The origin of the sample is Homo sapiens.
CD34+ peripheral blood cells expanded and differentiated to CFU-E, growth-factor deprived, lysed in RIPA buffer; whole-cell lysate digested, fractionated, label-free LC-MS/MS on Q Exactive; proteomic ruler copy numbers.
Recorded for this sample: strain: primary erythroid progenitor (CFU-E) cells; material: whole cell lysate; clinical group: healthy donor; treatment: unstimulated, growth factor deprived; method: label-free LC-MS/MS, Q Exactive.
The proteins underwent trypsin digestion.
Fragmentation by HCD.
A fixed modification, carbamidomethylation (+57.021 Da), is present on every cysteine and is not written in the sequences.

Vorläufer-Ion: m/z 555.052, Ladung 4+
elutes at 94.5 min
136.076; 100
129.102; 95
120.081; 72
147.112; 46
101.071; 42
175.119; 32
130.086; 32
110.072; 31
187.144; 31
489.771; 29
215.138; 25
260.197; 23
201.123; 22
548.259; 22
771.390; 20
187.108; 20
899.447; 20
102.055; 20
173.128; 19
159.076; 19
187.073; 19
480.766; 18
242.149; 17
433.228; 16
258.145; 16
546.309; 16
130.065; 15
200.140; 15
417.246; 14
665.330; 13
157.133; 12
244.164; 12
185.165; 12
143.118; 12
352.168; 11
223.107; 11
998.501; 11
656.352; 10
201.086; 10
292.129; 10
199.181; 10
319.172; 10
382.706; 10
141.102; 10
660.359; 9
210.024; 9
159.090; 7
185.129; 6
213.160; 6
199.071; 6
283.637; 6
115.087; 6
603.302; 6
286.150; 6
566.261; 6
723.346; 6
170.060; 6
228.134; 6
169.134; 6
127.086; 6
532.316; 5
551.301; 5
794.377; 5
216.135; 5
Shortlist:
1) DGQKHVVTLLQVQDCHVLK	99%
Modifications: only the fixed ones; Stretches of unproven order: D1-H5, C15-V17
Assignments:
y1-H2O: 129.10
y1: 147.11
imm(Q): 101.07
y1-NH3: 130.09
imm(H): 110.07
b9²⁺: 489.77
y2: 260.20
b5-H2O: 548.26
y6: 771.39
y7: 899.45
b9-H2O²⁺: 480.77
b8²⁺: 433.23
b10²⁺: 546.31
b6: 665.33
y8: 998.50
y5: 656.35
b7²⁺: 382.71
b5²⁺: 283.64
b5: 566.26
y14³⁺: 551.30